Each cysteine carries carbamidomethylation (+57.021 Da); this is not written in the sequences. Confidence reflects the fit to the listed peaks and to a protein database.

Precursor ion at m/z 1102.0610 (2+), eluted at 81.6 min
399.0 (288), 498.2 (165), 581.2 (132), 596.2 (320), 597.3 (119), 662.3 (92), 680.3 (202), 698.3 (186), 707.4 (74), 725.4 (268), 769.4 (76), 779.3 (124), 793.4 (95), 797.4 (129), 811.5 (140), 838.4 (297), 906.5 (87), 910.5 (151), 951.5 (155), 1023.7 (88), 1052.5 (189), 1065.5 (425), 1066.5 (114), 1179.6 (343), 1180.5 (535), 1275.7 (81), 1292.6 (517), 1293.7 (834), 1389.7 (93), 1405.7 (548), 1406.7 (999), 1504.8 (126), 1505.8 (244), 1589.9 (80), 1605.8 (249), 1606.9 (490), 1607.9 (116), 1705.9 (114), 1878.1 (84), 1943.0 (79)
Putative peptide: VPEGDVTVILN[+0.9840]NLLEGYDNK
How sure: 55%
Could also be: VPEGDVTVILNN[+0.9840]LLEGYDNK [45%]
Precursor neutral mass: 2202.107 Da
Explained peaks under the best match: b5 498.2, y5 596.2, b6 597.3, b7-H2O 680.3, b7 698.3, y6-H2O 707.4, y6 725.4, a8 769.4, b8-H2O 779.3, b8 797.4, y7 838.4, b9 910.5, y8 951.5, b10 1023.7, y19(2+) 1052.5, y9 1065.5, y9 isotope 1066.5, y10 1180.5, y11-H2O 1275.7, y11 1293.7, y12-NH3 1389.7, y12 1406.7, y13 1505.8, b15-H2O 1589.9, y14 1606.9, y15 1705.9, y17 1878.1, b18 1943.0

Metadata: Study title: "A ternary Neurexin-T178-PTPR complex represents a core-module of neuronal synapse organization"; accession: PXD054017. Species in the dataset: Mus musculus and Rattus norvegicus. Sample details: material: brain membrane fraction; treatment: affinity purification with anti-GBRA1; method: Orbitrap Elite, CID top10. The sample was digested using trypsin. Fragment masses are of low resolution, good to about 0.5 m/z.